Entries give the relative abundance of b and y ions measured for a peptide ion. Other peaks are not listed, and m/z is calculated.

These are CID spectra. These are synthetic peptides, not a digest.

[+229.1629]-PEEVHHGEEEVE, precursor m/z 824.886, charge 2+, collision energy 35
456.266(50) b2
479.751(100) b6++
508.262(30) b7++
572.783(200) b8++
585.308(150) b3
634.257(20) y5
637.304(290) b9++
684.377(270) b4
691.278(40) y6
701.825(999) b10++
751.360(989) b11++
958.494(160) b6
965.396(40) y8
1015.516(30) b7
1064.464(40) y9
1144.558(20) b8
1193.507(20) y10
1273.601(20) b9

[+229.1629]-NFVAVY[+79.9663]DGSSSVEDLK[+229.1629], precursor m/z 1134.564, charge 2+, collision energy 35
344.213(70) b1
376.276(310) y1
489.360(689) y2
491.282(390) b2
575.811(20) y9++
590.350(629) b3
604.387(190) y3
633.325(50) y10++
661.387(519) b4
733.429(230) y4
760.456(420) b5
804.374(30) y12++
832.498(90) y5
839.892(30) y13++
889.427(50) y14++
919.530(150) y6
962.961(110) y15++
1003.485(190) b6
1006.562(140) y7
1093.594(549) y8
1118.512(979) b7
1150.615(999) y9
1175.534(110) b8
1262.566(40) b9
1265.642(190) y10
1349.598(40) b10
1436.630(40) b11
1508.672(340) y11
1607.740(200) y12
1664.741(190) b13
1678.777(440) y13
1777.846(110) y14
1779.768(350) b14
1892.852(170) b15
1924.914(50) y15

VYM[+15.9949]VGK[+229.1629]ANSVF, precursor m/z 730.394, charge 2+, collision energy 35
410.174(90) b3
447.766(10) y6++
462.265(10) b6++
466.230(20) y4
497.783(20) b7++
509.243(50) b4
525.811(10) y8++
537.267(40) y5
554.805(330) b8++
566.264(80) b5
598.321(220) b9++
599.329(210) y9++
647.855(999) b10++
680.860(30) y10++
894.525(40) y6
923.522(90) b6
951.546(150) y7
994.559(90) b7
1050.615(90) y8
1108.602(70) b8
1195.634(20) b9
1197.650(20) y9

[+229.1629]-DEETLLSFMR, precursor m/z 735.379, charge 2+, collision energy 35
306.159(40) y2
345.197(493) b1
434.241(13) y7++
453.228(80) y3
474.240(320) b2
498.763(13) y8++
540.260(240) y4
563.284(53) y9++
603.282(506) b3
653.344(266) y5
704.330(999) b4
766.428(306) y6
817.414(893) b5
867.476(719) y7
930.498(786) b6
996.518(506) y8
1017.530(386) b7
1125.561(666) y9
1164.599(120) b8
1295.639(306) b9

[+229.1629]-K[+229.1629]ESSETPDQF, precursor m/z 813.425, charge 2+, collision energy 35
506.225(70) y4
510.292(60) b5++
560.816(130) b6++
587.428(30) b1
607.272(30) y5
609.343(10) b7++
666.856(999) b8++
716.471(50) b2
730.885(320) b9++
890.535(10) b4
1019.577(80) b5
1120.625(170) b6
1332.705(20) b8

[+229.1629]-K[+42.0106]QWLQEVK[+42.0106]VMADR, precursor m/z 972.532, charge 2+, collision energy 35
290.146(30) y2
361.183(90) y3
381.202(40) y6++
400.276(999) b1
430.737(20) y7++
492.223(350) y4
528.334(879) b2
542.803(80) b6++
559.287(20) y9++
591.292(320) y5
592.337(180) b7++
677.390(110) b8++
708.869(10) y11++
714.414(819) b3
726.924(30) b9++
761.397(509) y6
772.898(60) y12++
792.445(30) b10++
827.498(799) b4
860.466(569) y7
885.477(20) b12++
955.556(629) b5
989.508(290) y8
1084.599(719) b6
1117.567(460) y9
1183.667(559) b7
1230.651(440) y10
1353.773(330) b8
1416.730(300) y11
1452.841(210) b9
1544.789(230) y12
1583.882(40) b10
1654.919(20) b11
1769.946(130) b12

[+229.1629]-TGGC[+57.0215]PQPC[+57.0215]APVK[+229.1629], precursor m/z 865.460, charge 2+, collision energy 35
331.218(50) b1
376.276(280) y1
388.239(40) b2
445.261(80) b3
450.762(10) y6++
475.344(30) y2
514.792(90) y7++
572.397(619) y3
605.291(400) b4
643.434(200) y4
702.344(20) b5
803.465(90) y5
830.403(599) b6
900.517(999) y6
927.456(10) b7
1028.576(20) y7
1087.486(180) b8
1125.629(559) y8
1158.523(370) b9
1255.576(10) b10
1285.659(30) y9
1342.681(30) y10
1354.645(160) b11
1399.702(80) y11

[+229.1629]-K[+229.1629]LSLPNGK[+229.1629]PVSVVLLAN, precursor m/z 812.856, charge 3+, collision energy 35
394.276(26) b3++
450.818(51) b4++
556.366(26) b6++
763.505(205) b8++
768.969(999) y13++
861.566(77) b10++
900.628(51) b4
905.082(26) b11++
954.616(154) b12++
1004.150(282) b13++
1060.692(436) b14++
1117.234(103) b15++
1152.753(26) b16++

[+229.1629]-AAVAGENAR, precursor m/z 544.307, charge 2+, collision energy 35
175.119(340) y1
245.124(10) y4++
246.156(60) y2
273.635(220) y5++
301.207(410) b1
309.154(10) y6++
360.199(549) y3
372.244(569) b2
394.206(20) y8++
471.313(999) b3
489.242(40) y4
599.371(240) b5
617.300(460) y6
716.369(340) y7
728.414(899) b6
787.406(519) y8
842.457(290) b7
913.494(280) b8

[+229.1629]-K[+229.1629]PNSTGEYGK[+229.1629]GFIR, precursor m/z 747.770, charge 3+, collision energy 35
294.218(20) b1++
399.766(20) b3++
453.790(10) y6++
492.293(20) y4
493.805(30) b5++
522.316(10) b6++
535.321(310) y7++
586.837(70) b7++
587.428(270) b1
599.843(10) y8++
628.353(40) y9++
668.369(40) b8++
678.877(50) y10++
684.481(70) b2
696.880(60) b9++
722.393(90) y11++
779.415(10) y12++
798.524(20) b3
827.941(290) y13++
875.509(30) b10++
904.019(20) b11++
906.572(30) y6
977.554(120) b12++
986.604(20) b5
1034.096(340) b13++
1043.625(999) b6
1069.636(30) y7
1172.668(70) b7
1255.700(20) y9
1335.731(10) b8
1654.875(50) y13

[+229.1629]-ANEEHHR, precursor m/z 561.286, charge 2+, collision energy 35
175.119(330) y1
289.643(30) y4++
301.207(120) b1
312.178(90) y2
354.165(10) y5++
405.701(60) b5++
411.186(10) y6++
415.250(130) b2
449.237(819) y3
474.230(330) b6++
544.293(669) b3
578.279(440) y4
673.335(999) b4
707.322(80) y5
810.394(769) b5
821.365(210) y6
947.453(729) b6

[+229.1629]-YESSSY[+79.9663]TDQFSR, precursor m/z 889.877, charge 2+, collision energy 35
262.151(20) y2
393.234(170) b1
409.219(50) y3
522.276(440) b2
537.278(999) y4
609.308(150) b3
652.305(50) y5
696.340(100) b4
753.353(60) y6
783.372(70) b5
996.382(40) y7
1026.402(50) b6
1083.414(90) y8
1127.450(60) b7
1170.446(140) y9
1242.476(979) b8
1257.478(310) y10
1370.535(110) b9
1386.521(40) y11
1517.604(80) b10
1604.635(40) b11

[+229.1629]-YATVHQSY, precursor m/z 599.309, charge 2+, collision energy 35
182.081(20) y1
397.172(60) y3
401.226(270) b5++
464.271(50) b2
465.256(999) b6++
508.772(709) b7++
534.231(100) y4
565.318(70) b3
664.387(300) b4
801.446(400) b5

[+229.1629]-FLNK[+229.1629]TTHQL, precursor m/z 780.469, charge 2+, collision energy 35
377.239(60) b1
397.219(50) y3
481.315(20) b4++
490.323(50) b2
498.267(20) y4
531.839(50) b5++
582.363(80) b6++
592.353(20) y8++
599.315(30) y5
604.366(40) b3
650.893(410) b7++
714.922(999) b8++
956.573(50) y6
961.624(60) b4
1062.671(50) b5
1070.616(70) y7
1163.719(90) b6
1183.700(80) y8
1300.778(30) b7